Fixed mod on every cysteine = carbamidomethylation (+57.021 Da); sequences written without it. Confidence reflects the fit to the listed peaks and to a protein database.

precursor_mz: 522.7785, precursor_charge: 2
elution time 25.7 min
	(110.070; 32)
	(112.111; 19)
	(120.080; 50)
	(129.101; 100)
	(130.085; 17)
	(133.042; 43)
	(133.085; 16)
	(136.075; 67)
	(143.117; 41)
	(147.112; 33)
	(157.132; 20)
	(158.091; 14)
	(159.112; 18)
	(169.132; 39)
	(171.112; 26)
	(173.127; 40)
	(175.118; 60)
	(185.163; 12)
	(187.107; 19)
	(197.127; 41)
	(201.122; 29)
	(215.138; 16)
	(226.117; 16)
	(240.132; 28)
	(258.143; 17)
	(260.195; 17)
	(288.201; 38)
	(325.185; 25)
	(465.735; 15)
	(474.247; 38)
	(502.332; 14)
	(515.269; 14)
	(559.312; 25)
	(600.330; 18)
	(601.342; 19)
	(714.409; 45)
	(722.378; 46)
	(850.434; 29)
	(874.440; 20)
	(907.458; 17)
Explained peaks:
* 175.118 = y1
* 288.201 = y2
* 502.332 = y4
* 714.409 = y6
* 874.440 = y7
* 171.112 = b2
* 158.091 = y1-NH3
* 600.330 = y5-NH3
* 143.117 = a2
* 133.042 = imm(C(cam))
Candidate peptides:
1) AVCPDITIR (confidence 0.99)
Modified residues: only the fixed ones; Monoisotopic mass: 1043.5434 Da; Precursor error: -0.9 ppm; Explained intensity: 27%; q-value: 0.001; Observed mass: 1043.542 Da; Order not fixed by the main ion series: A1-V2, P4-D5, I6-T7

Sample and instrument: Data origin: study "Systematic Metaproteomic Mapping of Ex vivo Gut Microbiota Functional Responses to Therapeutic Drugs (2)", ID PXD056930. Experimental condition: organism: human gut metagenome; material: feces (ex vivo cultured gut microbiota). The proteins underwent trypsin digestion. Peptides were fragmented with HCD and the spectra were recorded on Orbitrap Exploris 480.